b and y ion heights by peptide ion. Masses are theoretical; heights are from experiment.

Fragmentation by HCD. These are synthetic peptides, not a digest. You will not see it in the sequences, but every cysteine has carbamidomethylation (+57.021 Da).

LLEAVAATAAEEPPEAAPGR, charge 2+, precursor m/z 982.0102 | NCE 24
227.175 20 b2
232.140 20 y2
329.193 330 y3
356.218 50 b3
400.230 120 y4
427.255 100 b4
471.267 40 y5
526.324 90 b5
597.361 160 b6
668.398 150 b7
697.363 20 y7
769.445 110 b8
794.416 999 y8
840.483 110 b9
911.520 90 b10
923.458 240 y9
1040.562 140 b11
1052.501 290 y10
1123.538 490 y11
1169.605 200 b12
1194.575 310 y12
1295.623 290 y13
1366.660 250 y14
1437.697 270 y15
1536.765 50 y16
1563.790 20 b16
1634.827 40 b17

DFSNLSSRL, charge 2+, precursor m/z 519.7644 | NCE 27
132.102 50 y1
263.103 430 b2
288.203 30 y2
350.135 110 b3
375.235 190 y3
388.717 40 y7++
454.217 20 b8++
462.267 869 y4
464.178 70 b4
575.351 360 y5
577.262 130 b5
689.394 350 y6
776.426 999 y7
907.427 20 b8

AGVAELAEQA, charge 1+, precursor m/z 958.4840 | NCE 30
218.114 340 y2
228.134 380 b3
299.171 509 b4
428.214 999 b5
541.298 859 b6
612.335 649 b7
741.378 340 b8

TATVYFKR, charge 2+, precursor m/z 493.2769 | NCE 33
173.092 430 b2
175.119 320 y1
274.140 150 b3
303.214 60 y2
307.176 90 y4++
356.711 80 y5++
373.208 20 b4
407.235 160 y6++
442.753 70 y7++
450.282 250 y3
613.346 999 y4
712.414 430 y5
811.435 20 b7
813.462 819 y6
884.499 70 y7

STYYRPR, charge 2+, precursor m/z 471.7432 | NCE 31
175.119 690 y1
189.087 908 b2
272.172 999 y2
296.172 254 y4++
352.150 145 b3
377.703 981 y5++
428.227 836 y6++
591.336 581 y4
671.315 436 b5
754.399 654 y5
768.367 218 b6
855.447 54 y6

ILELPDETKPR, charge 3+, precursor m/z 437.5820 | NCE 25
227.175 160 b2
272.172 40 y2
356.218 60 b3
373.196 10 y6++
400.267 20 y3
421.722 999 y7++
478.264 260 y8++
501.314 40 y4
542.785 390 y9++
599.327 240 y10++
630.357 30 y5
745.384 30 y6
842.437 230 y7
955.521 20 y8

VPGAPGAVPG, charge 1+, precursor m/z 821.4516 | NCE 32
197.128 30 b2
254.150 60 b3
272.160 869 y3
325.187 430 b4
343.198 80 y4
422.240 40 b5
479.261 130 b6
497.272 999 y6
550.298 669 b7
568.309 60 y7
625.330 10 y8
722.383 190 y9

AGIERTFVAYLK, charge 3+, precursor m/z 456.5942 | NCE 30
129.066 110 b2
147.113 270 y1
242.150 10 b3
260.197 230 y2
423.260 110 y3
437.743 20 b8++
494.297 230 y4
499.295 80 y8++
527.294 20 b5
563.816 500 y9++
593.366 110 y5
620.358 360 y10++
628.341 40 b6
648.869 999 y11++
740.434 20 y6
775.410 80 b7
841.482 10 y7
874.478 120 b8
945.515 20 b9